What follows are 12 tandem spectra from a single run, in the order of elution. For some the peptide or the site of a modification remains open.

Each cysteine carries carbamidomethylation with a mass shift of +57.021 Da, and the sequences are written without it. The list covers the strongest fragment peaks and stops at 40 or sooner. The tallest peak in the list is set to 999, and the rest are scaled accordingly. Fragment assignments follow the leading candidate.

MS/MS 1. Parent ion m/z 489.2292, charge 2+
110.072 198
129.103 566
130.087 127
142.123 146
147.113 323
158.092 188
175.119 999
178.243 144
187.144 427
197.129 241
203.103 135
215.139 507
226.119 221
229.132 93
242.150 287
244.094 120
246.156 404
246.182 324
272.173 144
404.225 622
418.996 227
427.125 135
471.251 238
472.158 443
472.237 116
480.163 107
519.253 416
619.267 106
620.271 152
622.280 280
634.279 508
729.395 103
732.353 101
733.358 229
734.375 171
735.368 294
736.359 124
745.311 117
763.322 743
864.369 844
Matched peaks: 175.119 is y1, 864.369 is y8, 763.322 is y7, 404.225 is y4, 634.279 is y6, 215.139 is b2, 187.144 is a2, 519.253 is y5, 246.156 is y2, 197.129 is b2-H2O, 158.092 is y1-NH3, 745.311 is y7-H2O, 229.132 is y2-NH3
Putative peptide: ITEDDGTAR (confident)
Chemical formula: C38H64N12O18
Precursor error: -2.4 ppm
Bond coverage: 7 of 8
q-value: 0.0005
Organism: Moorella thermoacetica
Order not fixed by the main ion series: G6-T7

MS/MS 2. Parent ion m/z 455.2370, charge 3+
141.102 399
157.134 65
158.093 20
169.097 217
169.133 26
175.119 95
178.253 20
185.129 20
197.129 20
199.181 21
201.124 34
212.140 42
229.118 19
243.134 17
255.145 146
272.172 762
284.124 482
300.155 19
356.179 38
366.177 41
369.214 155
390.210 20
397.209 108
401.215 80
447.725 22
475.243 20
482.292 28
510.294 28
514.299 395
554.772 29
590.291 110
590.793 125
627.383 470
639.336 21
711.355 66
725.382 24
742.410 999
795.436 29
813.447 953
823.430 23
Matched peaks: 590.793 is y10 2+ 13C, 590.291 is y10 2+, 175.119 is y1, 157.134 is a2, 554.772 is y9 2+, 447.725 is y7 2+, 158.093 is y1-NH3, 185.129 is b2
Putative peptide: ALAVDREEFASR (fairly confident)
Chemical formula: C58H94N18O20
Precursor error: -0.0 ppm
Bond coverage: 4 of 11
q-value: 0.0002
Order not fixed by the main ion series: A1-L2, V4-D5, R6-S11

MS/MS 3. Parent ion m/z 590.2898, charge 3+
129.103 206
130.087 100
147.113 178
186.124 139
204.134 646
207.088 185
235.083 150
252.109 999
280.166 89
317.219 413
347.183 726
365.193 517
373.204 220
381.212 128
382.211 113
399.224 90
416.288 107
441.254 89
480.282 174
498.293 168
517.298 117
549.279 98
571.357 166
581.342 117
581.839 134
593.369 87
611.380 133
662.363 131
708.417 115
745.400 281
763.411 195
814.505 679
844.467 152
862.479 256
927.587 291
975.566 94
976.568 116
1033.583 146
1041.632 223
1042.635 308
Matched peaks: 571.357 is y5, 1033.583 is y9, 517.298 is y9 2+, 708.417 is y6
Putative peptide: LGM[+15.9949]DDSTPIDHPLVSR (tentative)
Further peaks fit a co-eluting peptide: HNLPSITVIGK, 2+, precursor 589.85. Ions: 147.113 is y1, 204.134 is y2, 252.109 is b2, 317.219 is y3, 365.193 is b3, 416.288 is y4, 549.279 is b5, 662.363 is b6, 763.411 is b7, 814.505 is y8, 862.479 is b8, 927.587 is y9, 975.566 is b9, 1041.632 is y10

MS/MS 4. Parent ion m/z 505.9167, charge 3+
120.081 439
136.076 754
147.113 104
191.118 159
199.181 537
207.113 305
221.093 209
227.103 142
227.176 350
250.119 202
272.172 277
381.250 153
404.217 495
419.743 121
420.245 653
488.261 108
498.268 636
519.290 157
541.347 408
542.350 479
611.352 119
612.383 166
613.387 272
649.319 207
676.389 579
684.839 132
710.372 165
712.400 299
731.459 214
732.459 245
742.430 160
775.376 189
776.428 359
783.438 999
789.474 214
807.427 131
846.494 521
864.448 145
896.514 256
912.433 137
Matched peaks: 120.081 is imm. F, 649.319 is y12 2+, 775.376 is y6, 191.118 is a2, 912.433 is y7, 684.839 is y13 2+
Putative peptide: FAGGTVAHGVWEER (fairly confident)
Chemical formula: C68H98N20O20
Precursor error: +1.1 ppm
Bond coverage: 4 of 13
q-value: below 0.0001
Order not fixed by the main ion series: G3-A7, G9-R14
Further peaks fit a co-eluting peptide: ILATIPEPR, 2+, precursor 505.31. Ions: 227.176 is b2, 272.172 is y2, 498.268 is y4, 611.352 is y5, 712.400 is y6, 783.438 is y7, 896.514 is y8

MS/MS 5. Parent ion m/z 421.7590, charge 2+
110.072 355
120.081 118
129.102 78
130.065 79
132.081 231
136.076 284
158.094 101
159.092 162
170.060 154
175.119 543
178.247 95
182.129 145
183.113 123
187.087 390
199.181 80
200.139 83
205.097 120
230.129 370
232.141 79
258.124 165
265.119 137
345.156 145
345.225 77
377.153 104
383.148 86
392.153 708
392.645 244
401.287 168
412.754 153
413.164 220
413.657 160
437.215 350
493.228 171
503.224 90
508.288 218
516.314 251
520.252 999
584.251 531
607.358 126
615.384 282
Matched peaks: 175.119 is y1, 615.384 is y5, 516.314 is y4, 401.287 is y3, 412.754 is precursor-H2O 2+, 158.094 is y1-NH3, 200.139 is a2
Putative peptide: QVVDILR (confident)
Chemical formula: C37H67N11O11
Precursor error: +1.5 ppm
Bond coverage: 4 of 6
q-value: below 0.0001
Order not fixed by the main ion series: Q1-V2

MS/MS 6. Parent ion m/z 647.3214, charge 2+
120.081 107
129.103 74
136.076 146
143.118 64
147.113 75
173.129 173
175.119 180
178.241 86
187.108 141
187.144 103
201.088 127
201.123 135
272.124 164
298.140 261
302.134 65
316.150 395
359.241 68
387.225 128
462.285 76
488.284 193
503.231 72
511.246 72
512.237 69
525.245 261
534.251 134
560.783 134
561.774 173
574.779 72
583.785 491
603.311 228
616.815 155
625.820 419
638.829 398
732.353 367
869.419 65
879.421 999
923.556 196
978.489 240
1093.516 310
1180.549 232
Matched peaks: 879.421 is y7, 316.150 is b3, 732.353 is y6, 1093.516 is y9, 298.140 is b3-H2O, 978.489 is y8, 1180.549 is y10, 603.311 is y5, 488.284 is y4, 175.119 is y1, 173.129 is a2, 201.123 is b2, 120.081 is imm. F, 359.241 is y3, 302.134 is int(SDV)
Putative peptide: LSDVFEDEIAR (confident)
Chemical formula: C56H88N14O21
Precursor error: +2.6 ppm
Bond coverage: 9 of 10
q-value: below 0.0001
Organism: Moorella thermoacetica
Order not fixed by the main ion series: I9-A10

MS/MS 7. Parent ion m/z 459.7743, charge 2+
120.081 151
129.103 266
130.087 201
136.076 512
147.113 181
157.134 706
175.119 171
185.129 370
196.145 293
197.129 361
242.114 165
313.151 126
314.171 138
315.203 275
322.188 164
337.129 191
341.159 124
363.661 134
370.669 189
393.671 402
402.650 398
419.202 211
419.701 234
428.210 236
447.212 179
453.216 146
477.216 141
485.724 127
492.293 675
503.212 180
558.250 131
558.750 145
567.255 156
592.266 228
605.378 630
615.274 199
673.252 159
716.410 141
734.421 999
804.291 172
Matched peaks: 734.421 is y6, 157.134 is a2, 492.293 is y4, 605.378 is y5, 185.129 is b2, 175.119 is y1, 322.188 is y2, 120.081 is imm. F, 716.410 is y6-H2O, 314.171 is b3
Putative peptide: ALEIGIFR (confident)
Chemical formula: C43H71N11O11
Precursor error: +0.6 ppm
Bond coverage: 5 of 7
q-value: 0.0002
Order not fixed by the main ion series: A1-L2, G5-I6

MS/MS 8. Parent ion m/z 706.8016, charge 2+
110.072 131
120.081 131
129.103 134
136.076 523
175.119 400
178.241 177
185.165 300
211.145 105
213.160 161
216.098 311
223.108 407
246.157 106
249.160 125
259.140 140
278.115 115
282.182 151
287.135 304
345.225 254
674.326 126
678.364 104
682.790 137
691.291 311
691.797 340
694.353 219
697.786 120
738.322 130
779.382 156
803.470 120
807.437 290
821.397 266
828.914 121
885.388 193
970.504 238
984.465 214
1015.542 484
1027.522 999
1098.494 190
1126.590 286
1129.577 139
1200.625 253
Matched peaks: 136.076 is imm. Y, 223.108 is a2, 175.119 is y1, 821.397 is y6-CH4SO, 885.388 is y6, 1098.494 is y8-CH4SO, 120.081 is imm. F, 738.322 is y5, 674.326 is y5-CH4SO, 697.786 is precursor-H2O 2+
Putative peptide: SYNYFETM[+15.9949]WR (fairly confident)
Chemical formula: C65H85N15O19S
Precursor error: +1.4 ppm
Bond coverage: 3 of 9
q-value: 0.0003
Order not fixed by the main ion series: S1-Y4, E6-W9

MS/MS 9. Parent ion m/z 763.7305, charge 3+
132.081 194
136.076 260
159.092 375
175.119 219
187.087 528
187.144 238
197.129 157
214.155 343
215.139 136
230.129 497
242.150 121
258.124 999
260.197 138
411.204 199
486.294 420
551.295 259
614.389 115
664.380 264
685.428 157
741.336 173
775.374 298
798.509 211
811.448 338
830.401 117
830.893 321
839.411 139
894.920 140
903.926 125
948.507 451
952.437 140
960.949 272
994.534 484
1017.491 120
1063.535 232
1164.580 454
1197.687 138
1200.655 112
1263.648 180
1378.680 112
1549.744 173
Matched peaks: 486.294 is y4, 159.092 is imm. W, 214.155 is a2, 136.076 is imm. Y, 1063.535 is b20-NH3 2+, 798.509 is y7, 411.204 is b3-NH3, 685.428 is y6, 260.197 is y2, 1197.687 is y12, 242.150 is b2, 614.389 is y5
Putative peptide: QIWALDDSYGGDGILAKPEIK (fairly confident)
Chemical formula: C104H161N25O33
Precursor error: +0.4 ppm
Bond coverage: 7 of 20
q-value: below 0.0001
Order not fixed by the main ion series: Q1-I2, W3-Y9, G10-I14, P18-E19, I20-K21

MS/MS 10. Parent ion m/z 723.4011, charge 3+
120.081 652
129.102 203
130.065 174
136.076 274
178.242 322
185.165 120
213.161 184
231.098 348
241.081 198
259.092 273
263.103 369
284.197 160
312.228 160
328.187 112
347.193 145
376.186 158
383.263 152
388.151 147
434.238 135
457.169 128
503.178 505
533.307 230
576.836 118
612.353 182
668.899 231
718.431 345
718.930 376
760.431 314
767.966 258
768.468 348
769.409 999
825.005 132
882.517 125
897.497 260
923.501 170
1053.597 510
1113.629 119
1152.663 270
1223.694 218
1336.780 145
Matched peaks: 769.409 is y7, 120.081 is imm. F, 1053.597 is y10, 503.178 is b4-H2O, 718.930 is y14 2+ 13C, 263.103 is int(FD), 231.098 is a2, 768.468 is y15 2+ 13C, 718.431 is y14 2+, 259.092 is b2, 1152.663 is y11, 897.497 is y8, 767.966 is y15 2+, 668.899 is y13 2+, 1223.694 is y12, 129.102 is y1-H2O, 241.081 is b2-H2O, 213.161 is int(LV), 612.353 is y12 2+, 284.197 is int(VLA), 312.228 is int(LVV), 376.186 is int(FDL), 383.263 is int(VVLA), 388.151 is b3-H2O, 1336.780 is y13, 347.193 is y3, 185.165 is int(LV-CO), 576.836 is y11 2+, 328.187 is int(DLV)
Putative peptide: EEFDLVVLAVGVKPPIDAEK (confident)
Chemical formula: C100H162N22O31
Precursor error: +1.8 ppm
Bond coverage: 10 of 19
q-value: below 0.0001
Order not fixed by the main ion series: F3-L5, G11-V12, P14-D17, A18-K20

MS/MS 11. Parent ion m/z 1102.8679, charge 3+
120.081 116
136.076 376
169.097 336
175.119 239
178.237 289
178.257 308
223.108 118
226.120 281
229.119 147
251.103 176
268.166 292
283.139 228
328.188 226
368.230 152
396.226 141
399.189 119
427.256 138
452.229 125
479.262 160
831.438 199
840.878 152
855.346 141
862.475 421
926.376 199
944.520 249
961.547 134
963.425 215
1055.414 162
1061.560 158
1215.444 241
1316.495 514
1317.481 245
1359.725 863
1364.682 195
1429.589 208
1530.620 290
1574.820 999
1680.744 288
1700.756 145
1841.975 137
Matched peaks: 1316.495 is y10, 136.076 is imm. Y, 268.166 is int(GLP), 1530.620 is y12, 1215.444 is y9, 175.119 is y1, 283.139 is int(PQG), 963.425 is y16 2+, 1429.589 is y11, 926.376 is y7, 1364.682 is b14-NH3, 1055.414 is y8, 479.262 is int(PVPQG), 1700.756 is y14, 855.346 is y6, 396.226 is int(PQGI), 452.229 is y3
Putative peptide: GANLAEMTNIGLPVPQGITITCEACNEYNR (fairly confident)
Chemical formula: C138H224N40O48S3
Precursor error: +10.3 ppm
Bond coverage: 11 of 29
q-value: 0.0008
Order not fixed by the main ion series: G1-V14, P15-Q16, G17-I18, C25-E27, Y28-N29

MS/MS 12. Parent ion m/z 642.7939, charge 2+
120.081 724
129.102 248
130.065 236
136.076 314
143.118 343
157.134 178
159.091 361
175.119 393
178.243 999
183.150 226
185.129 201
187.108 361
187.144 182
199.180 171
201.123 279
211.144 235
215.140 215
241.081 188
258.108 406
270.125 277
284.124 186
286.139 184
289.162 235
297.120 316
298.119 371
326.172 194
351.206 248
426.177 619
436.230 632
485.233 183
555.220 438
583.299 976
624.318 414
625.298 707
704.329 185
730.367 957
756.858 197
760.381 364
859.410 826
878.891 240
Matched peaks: 583.299 is y4, 730.367 is y5, 859.410 is y6, 120.081 is imm. F, 436.230 is y3, 426.177 is b3, 555.220 is b4, 258.108 is int(QE), 175.119 is y1, 298.119 is b2, 159.091 is imm. W, 270.125 is a2, 289.162 is y2, 485.233 is y7-H2O 2+
Putative peptide: [-17.0265]-QWQEFFFNR (confident)
Chemical formula: C63H77N15O15
Precursor error: +0.7 ppm
Bond coverage: 7 of 8
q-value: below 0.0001
Order not fixed by the main ion series: Q1-W2

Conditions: Sample species: Moorella thermoacetica ATCC 39073. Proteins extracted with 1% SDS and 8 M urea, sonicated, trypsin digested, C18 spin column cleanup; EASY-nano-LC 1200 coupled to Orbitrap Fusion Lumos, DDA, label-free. Recorded for this sample: strain: ATCC 39073. The peptides come from proteins digested with trypsin. Tandem mass spectra were obtained on Orbitrap Fusion Lumos by means of HCD fragmentation.